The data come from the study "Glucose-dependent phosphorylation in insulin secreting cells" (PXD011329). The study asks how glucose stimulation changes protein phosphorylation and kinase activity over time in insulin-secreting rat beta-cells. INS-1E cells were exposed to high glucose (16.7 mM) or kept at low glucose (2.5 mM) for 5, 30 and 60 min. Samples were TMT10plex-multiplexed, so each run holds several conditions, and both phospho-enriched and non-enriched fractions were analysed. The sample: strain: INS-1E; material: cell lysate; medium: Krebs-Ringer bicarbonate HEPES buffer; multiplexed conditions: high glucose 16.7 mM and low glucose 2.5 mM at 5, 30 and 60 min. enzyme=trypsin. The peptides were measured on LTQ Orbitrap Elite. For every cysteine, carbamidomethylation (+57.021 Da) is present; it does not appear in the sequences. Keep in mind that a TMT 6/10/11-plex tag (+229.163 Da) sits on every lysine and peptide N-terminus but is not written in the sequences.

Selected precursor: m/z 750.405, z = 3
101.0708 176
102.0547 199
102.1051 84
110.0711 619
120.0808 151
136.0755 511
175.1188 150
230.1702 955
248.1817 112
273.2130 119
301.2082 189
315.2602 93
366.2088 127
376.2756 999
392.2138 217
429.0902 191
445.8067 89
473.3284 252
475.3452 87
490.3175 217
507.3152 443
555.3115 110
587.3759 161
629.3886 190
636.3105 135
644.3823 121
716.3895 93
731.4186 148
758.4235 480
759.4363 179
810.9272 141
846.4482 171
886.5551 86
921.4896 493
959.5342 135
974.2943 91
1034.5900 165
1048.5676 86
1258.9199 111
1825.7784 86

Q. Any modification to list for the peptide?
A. No, there is none to report.

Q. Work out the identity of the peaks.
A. 376.2756 is y1 | 110.0711 is Imm-H | 136.0755 is Imm-Y | 921.4896 is b6 | 758.4235 is b5 | 507.3152 is y2 | 473.3284 is a3 | 102.0547 is Imm-E | 629.3886 is b4 | 101.0708 is Imm-Q | 846.4482 is y5 | 1034.5900 is b7 | 731.4186 is y4 | 810.9272 is y11^2+ | 959.5342 is y6 | 366.2088 is y4^2+ | 644.3823 is y3 | 315.2602 is a1

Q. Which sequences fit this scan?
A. {"LGTQEYLQQLDSHMK": "99%"}

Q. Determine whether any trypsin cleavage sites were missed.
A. Count: 0.

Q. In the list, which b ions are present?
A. b4, b5, b6 and b7.

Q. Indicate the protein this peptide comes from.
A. Enhancer of mRNA-decapping protein 4 (Edc4, Q3ZAV8), residues 1149 to 1163.